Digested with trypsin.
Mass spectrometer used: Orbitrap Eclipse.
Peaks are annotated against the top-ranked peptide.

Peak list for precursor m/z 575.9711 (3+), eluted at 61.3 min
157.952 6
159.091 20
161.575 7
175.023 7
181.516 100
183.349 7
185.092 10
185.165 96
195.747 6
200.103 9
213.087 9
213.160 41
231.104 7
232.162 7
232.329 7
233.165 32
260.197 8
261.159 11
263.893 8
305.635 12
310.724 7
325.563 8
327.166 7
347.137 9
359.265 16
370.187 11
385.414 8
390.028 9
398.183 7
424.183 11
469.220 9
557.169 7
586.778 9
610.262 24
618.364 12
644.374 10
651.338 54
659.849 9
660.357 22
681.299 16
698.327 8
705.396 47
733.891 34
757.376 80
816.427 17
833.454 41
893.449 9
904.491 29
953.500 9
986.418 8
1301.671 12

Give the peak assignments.
* 185.165 = a2
* 757.376 = y14(2+)
* 651.338 = y12(2+)
* 705.396 = y6
* 833.454 = y7
* 213.160 = b2
* 904.491 = y8
* 610.262 = int. PDPGGW
* 159.091 = W immonium
* 816.427 = y7-NH3
* 359.265 = y3
* 1301.671 = y12
* 618.364 = y5
* 424.183 = int. PDPGG
* 185.092 = int. PD-CO
* 347.137 = int. SQM
* 213.087 = int. PD
* 469.220 = int. PGGWA
* 893.449 = b9
* 200.103 = int. AQ
* 260.197 = y2
* 398.183 = int. PGGW

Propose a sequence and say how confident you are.
VLPDPGGWAQSQMVLK
Probability: 0.99

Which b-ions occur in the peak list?
b2 and b9.

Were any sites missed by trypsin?
Missed sites: 0.